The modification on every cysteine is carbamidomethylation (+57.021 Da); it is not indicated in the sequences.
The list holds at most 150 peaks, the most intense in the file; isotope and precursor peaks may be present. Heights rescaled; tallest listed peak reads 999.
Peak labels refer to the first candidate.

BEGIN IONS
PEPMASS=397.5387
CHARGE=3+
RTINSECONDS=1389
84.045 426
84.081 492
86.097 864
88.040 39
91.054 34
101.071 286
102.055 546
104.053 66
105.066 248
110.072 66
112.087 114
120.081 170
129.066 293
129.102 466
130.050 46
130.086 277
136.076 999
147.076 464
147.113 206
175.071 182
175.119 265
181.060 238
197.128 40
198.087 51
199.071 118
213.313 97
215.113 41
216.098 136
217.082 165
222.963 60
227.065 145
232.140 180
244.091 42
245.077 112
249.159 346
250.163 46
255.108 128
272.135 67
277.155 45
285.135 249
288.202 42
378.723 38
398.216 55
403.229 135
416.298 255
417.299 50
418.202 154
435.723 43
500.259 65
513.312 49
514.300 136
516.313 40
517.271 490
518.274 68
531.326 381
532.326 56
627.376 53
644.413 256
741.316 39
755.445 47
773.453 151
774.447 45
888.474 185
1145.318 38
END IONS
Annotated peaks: y1 (147.11), y3 (416.30), y4 (531.33), y5 (644.41), y6 (773.45), y7 (888.47), b2 (175.07), y1-H2O (129.10), y1-NH3 (130.09), y4-H2O (513.31), y4-NH3 (514.30), y6-H2O (755.45), y8-NH3(2+) (500.26), a2 (147.08), imm(E-H2O) (84.05), imm(K-NH3) (84.08), imm(L/I) (86.10), imm(D) (88.04), imm(Q) (101.07), imm(E) (102.06), imm(R-NH3) (112.09), y3 13C (417.30), y4 13C (532.33)
Proposed sequence: SSQDEIDRLK
Estimated confidence: 99%
Mods: none; Elemental formula: C48H83N15O20; Mass error: +0.3 ppm; Explained intensity: 51%; Bonds covered: 7 of 9; Protein match: Colicin import membrane protein (SAMN04488557_4039, A0A1I7NWH4)

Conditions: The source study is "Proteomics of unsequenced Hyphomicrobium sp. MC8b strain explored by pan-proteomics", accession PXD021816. The sample is from Hyphomicrobium sp. MC8b. Conditions of this sample: strain: MC8b; material: cells; medium: mineral minimal medium; time: exponential phase; genome: PRJEB40967. The digest was prepared with trypsin. MS used: Q Exactive HF.